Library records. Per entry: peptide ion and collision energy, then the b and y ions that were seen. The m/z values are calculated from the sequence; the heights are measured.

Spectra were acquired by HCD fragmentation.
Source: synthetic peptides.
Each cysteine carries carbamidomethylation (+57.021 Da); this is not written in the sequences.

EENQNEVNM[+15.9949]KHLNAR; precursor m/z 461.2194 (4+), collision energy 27
- 885.472  37 = y7
- 744.279  76 = b6
- 738.437  98 = y6
- 735.368  29 = y12 2+
- 671.338  425 = y11 2+
- 615.237  66 = b5
- 614.317  249 = y10 2+
- 610.342  288 = y5
- 571.609  60 = y14 3+
- 556.586  251 = b14 3+
- 549.795  768 = y9 2+
- 528.595  573 = y13 3+
- 501.194  41 = b4
- 500.261  999 = y8 2+
- 490.581  276 = y12 3+
- 473.283  212 = y4
- 447.895  547 = y11 3+
- 443.240  149 = y7 2+
- 409.880  249 = y10 3+
- 369.722  36 = y6 2+
- 366.866  311 = y9 3+
- 360.199  183 = y3
- 333.843  156 = y8 3+
- 305.675  105 = y5 2+
- 259.092  84 = b2
- 246.156  43 = y2
- 237.145  35 = y4 2+
- 175.119  94 = y1

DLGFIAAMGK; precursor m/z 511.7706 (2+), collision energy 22
- 876.428  1 = b9
- 819.407  15 = b8
- 794.423  999 = y8
- 737.401  139 = y7
- 688.366  15 = b7
- 617.329  22 = b6
- 590.333  389 = y6
- 546.292  59 = b5
- 477.249  230 = y5
- 454.257  28 = y9 2+
- 433.208  150 = b4
- 406.212  77 = y4
- 397.715  23 = y8 2+
- 369.204  14 = y7 2+
- 335.175  40 = y3
- 295.670  4 = y6 2+
- 286.140  191 = b3
- 229.118  420 = b2
- 204.134  55 = y2
- 147.113  7 = y1

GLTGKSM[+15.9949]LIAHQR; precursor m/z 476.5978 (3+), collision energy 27
- 988.550  8 = b10
- 971.509  31 = y8
- 917.512  12 = b9
- 884.477  12 = y7
- 804.428  130 = b8
- 737.442  35 = y6
- 691.344  142 = b7
- 629.340  999 = y11 2+
- 627.337  15 = b12 2+
- 624.358  127 = y5
- 578.816  308 = y10 2+
- 550.306  55 = y9 2+
- 511.274  423 = y4
- 486.258  54 = y8 2+
- 459.260  17 = b9 2+
- 440.236  171 = y3
- 402.718  28 = b8 2+
- 369.224  10 = y6 2+
- 346.176  30 = b7 2+
- 312.682  29 = y5 2+
- 303.178  51 = y2
- 272.160  35 = b3
- 256.140  49 = y4 2+
- 220.622  50 = y3 2+
- 175.119  31 = y1
- 171.113  162 = b2

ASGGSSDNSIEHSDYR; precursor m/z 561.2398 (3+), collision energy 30
- 1235.529  31 = y10
- 1120.502  32 = y9
- 1006.459  80 = y8
- 919.427  88 = y7
- 806.343  482 = y6
- 805.838  266 = y15 2+
- 762.321  999 = y14 2+
- 733.811  388 = y13 2+
- 705.300  270 = y12 2+
- 677.300  183 = y5
- 661.784  358 = y11 2+
- 618.268  195 = y10 2+
- 540.241  150 = y4
- 503.733  59 = y8 2+
- 453.209  39 = y3
- 360.151  21 = b5
- 338.182  932 = y2
- 273.119  45 = b4
- 175.119  129 = y1
- 159.076  395 = b2

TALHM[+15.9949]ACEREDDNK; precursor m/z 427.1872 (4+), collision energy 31
- 1136.464  30 = y9
- 905.396  24 = y7
- 723.293  22 = b12 2+
- 710.783  265 = y11 2+
- 665.779  24 = b11 2+
- 642.253  465 = y10 2+
- 620.252  30 = y5
- 568.735  317 = y9 2+
- 543.745  80 = b9 2+
- 535.565  281 = y13 3+
- 533.217  106 = y8 2+
- 511.886  365 = y12 3+
- 491.210  140 = y4
- 474.191  789 = y11 3+
- 453.202  570 = y7 2+
- 423.235  31 = b4
- 388.680  37 = y6 2+
- 376.183  125 = y3
- 261.156  999 = y2
- 212.121  24 = b4 2+
- 173.092  293 = b2
- 147.113  285 = y1

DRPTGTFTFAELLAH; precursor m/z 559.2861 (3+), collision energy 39
- 1223.569  20 = b11
- 1094.526  9 = b10
- 1023.489  26 = b9
- 901.478  15 = y8
- 876.421  155 = b8
- 800.430  57 = y7
- 775.373  246 = b7
- 653.362  224 = y6
- 628.305  402 = b6
- 582.325  137 = y5
- 527.257  117 = b5
- 470.236  34 = b4
- 453.282  167 = y4
- 438.714  63 = b8 2+
- 388.190  9 = b7 2+
- 369.188  8 = b3
- 340.198  222 = y3
- 314.656  18 = b6 2+
- 272.135  138 = b2
- 227.114  576 = y2
- 156.077  999 = y1

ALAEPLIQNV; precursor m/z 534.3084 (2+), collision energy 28
- 836.488  372 = b8
- 708.429  493 = b7
- 683.409  999 = y6
- 595.345  665 = b6
- 473.272  146 = y4
- 385.208  486 = b4
- 360.188  330 = y3
- 256.166  764 = b3
- 232.129  578 = y2
- 185.128  802 = b2
- 118.086  561 = y1